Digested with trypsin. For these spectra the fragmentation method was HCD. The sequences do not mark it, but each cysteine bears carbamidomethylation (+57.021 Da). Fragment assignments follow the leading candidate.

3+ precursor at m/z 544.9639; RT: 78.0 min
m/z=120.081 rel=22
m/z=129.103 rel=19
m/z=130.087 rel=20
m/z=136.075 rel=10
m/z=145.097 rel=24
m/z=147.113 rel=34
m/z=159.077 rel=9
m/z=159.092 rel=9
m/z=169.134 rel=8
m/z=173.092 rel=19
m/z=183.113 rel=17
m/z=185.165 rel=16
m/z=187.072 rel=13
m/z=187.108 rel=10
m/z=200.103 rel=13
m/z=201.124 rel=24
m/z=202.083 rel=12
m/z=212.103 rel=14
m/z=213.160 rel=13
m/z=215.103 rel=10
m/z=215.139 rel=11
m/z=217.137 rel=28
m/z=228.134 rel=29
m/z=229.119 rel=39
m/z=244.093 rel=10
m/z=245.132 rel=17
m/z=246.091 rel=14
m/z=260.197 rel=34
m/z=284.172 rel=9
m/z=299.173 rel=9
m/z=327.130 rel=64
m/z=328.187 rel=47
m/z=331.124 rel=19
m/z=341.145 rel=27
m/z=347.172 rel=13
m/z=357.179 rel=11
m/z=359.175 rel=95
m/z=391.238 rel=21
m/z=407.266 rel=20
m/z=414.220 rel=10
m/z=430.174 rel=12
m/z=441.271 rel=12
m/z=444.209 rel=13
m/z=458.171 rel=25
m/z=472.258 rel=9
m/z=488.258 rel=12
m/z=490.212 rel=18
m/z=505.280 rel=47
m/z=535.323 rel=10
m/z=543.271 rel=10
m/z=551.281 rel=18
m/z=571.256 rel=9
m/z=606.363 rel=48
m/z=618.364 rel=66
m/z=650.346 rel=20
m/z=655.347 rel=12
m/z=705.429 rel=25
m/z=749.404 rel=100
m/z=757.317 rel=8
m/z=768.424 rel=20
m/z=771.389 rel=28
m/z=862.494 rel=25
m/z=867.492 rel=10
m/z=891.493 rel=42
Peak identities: 147.113: y1, 260.197: y2, 391.238: y3, 505.280: y4, 618.364: y5, 749.404: y6, 862.494: y7, 229.119: b2, 328.187: b3, 441.271: b4, 771.389: b7, 129.103: y1-18, 130.087: y1-17, 488.258: y4-17, 201.124: a2, 331.124: int. SNE, 357.179: int. NEL, 359.175: int. MIN, 444.209: int. LSNE, 472.258: int. LMIN, 490.212: int. MINM
Possible peptides:
* LDVLSNELMINMLK (confidence 0.99)
Monoisotopic mass: 1631.8627 Da
Error: +4.4 ppm
Bond coverage: 10 of 13
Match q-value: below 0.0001
Observed mass: 1631.870 Da
Order not fixed by the main ion series: L1-D2, S5-E7
Probably co-isolated: ATPNDMIGEVAQFIK (3+), giving 173.092: b2, 407.266: y3, 535.323: y4, 606.363: y5, 705.429: y6, 891.493: y8